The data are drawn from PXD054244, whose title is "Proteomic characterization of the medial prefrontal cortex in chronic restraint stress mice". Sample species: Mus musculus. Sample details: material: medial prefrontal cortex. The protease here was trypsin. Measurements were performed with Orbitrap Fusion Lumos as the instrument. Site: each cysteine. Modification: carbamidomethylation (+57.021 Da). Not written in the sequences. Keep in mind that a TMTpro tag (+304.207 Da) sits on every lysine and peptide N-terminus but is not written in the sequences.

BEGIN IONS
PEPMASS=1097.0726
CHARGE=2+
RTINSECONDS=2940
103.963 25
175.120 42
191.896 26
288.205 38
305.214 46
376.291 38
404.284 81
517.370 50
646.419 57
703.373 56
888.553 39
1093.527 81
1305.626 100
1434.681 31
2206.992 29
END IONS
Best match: VLELEPDNFEATNELR (high)
PTMs: only the fixed ones | Precursor error: +0.9 ppm | Matched intensity: 83% | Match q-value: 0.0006 | From protein: RNA polymerase II-associated protein 3 (Rpap3, Q9D706) | Species: Mus musculus | Observed mass: 2192.131 Da | Order not fixed by the main ion series: P6-D7, N8-E10, A11-E14
Labelled peaks:
- y1, 175.120
- y2, 288.205
- y6, 703.373
- y9, 1093.527
- y11, 1305.626
- y12, 1434.681
- b1, 404.284
- b2, 517.370
- b3, 646.419
- b5, 888.553
- a1, 376.291